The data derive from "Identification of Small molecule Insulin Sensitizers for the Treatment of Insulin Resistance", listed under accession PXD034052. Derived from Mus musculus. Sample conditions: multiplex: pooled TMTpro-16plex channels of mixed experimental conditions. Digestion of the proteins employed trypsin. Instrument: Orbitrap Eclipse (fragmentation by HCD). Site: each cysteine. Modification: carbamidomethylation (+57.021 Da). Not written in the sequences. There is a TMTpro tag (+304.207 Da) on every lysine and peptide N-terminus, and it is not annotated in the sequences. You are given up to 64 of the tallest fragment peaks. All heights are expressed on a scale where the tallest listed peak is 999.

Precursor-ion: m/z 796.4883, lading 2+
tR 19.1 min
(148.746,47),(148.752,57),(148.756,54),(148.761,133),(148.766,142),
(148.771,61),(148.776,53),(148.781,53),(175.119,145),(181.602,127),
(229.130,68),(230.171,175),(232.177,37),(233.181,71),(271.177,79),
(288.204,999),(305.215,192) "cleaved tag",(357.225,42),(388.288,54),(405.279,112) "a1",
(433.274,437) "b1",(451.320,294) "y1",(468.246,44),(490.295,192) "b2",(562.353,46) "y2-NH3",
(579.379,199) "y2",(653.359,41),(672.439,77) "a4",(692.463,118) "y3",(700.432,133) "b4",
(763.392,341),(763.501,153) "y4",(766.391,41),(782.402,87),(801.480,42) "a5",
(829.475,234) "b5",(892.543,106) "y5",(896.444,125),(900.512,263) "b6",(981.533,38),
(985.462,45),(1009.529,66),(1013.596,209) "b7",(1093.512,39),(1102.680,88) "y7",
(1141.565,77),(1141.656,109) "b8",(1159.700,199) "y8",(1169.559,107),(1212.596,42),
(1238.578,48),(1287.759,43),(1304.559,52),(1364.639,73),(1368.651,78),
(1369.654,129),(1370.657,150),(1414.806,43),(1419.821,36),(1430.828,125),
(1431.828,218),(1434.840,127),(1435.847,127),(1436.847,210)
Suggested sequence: QGPIEAIQK
Probability: 99%
Mods: only the fixed ones
Chemical formula: C59[13C]14H124N14[15N]4O20
Monoisotopic mass: 1590.9590 Da
Precursor mass error: +1.9 ppm
Bonds covered: 7 of 8
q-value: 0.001
Observed mass: 1590.962 Da
Residues whose order the peaks leave open: P3-I4